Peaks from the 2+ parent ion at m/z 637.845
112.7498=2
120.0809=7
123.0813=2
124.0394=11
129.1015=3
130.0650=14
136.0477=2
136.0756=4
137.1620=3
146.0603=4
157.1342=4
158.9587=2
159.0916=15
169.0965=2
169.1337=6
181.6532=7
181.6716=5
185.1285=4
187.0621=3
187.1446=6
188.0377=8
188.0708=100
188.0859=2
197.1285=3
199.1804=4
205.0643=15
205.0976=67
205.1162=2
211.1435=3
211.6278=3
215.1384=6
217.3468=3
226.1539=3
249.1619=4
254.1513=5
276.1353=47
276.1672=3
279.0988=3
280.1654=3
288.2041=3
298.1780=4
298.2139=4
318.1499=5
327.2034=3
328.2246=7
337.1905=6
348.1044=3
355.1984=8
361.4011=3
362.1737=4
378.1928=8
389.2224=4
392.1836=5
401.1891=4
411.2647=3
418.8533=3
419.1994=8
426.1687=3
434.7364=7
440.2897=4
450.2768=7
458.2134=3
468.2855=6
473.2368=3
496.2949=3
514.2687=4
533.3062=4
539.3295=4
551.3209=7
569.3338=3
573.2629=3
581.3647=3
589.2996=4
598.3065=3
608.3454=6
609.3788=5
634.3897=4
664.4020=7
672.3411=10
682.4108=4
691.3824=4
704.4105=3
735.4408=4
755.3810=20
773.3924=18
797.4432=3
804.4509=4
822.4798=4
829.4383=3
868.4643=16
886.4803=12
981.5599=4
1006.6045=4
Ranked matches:
  GM[+15.9949]LTGPVTILAW [99%]
Matched intensity: 44%
Cleavages seen: 9 of 11
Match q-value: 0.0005
Source protein: 5-methyltetrahydropteroyltriglutamate--homocysteine methyltransferase (metE, P9WK07)
Protein positions: 556-567
Cleavage: one end was not made by the enzyme
Order taken from the database: G1-M2, G5-P6
Fragment ions:
y1 +W: 205.0976
y2 +A: 276.1353
y3 +L: 389.2224
b2 +GM[+15.9949]: 205.0643
b3 +L: 318.1499
b4 +T: 419.1994
b6 +GP: 573.2629
b7 +V: 672.3411
b8 +T: 773.3924
b9 +I: 886.4803
b3-CH4SO: 254.1513
b4-CH4SO: 355.1984
b4-H2O: 401.1891
b5-H2O: 458.2134
b7-CH4SO: 608.3454
b8-H2O: 755.3810
b9-CH4SO: 822.4798
b9-H2O: 868.4643
b10-H2O: 981.5599
b11-CH4SO: 1006.6045
internal PVT-H2O: 280.1654
internal PVT: 298.1780
internal ILA: 298.2139
internal TIL: 328.2246
internal M[+15.9949]LT: 362.1737
internal PVTI: 411.2647
Imm-W: 159.0916

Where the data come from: The sample under study is from Mycobacterium tuberculosis H37Rv. The proteins underwent trypsin digestion. Instrument: Orbitrap Eclipse.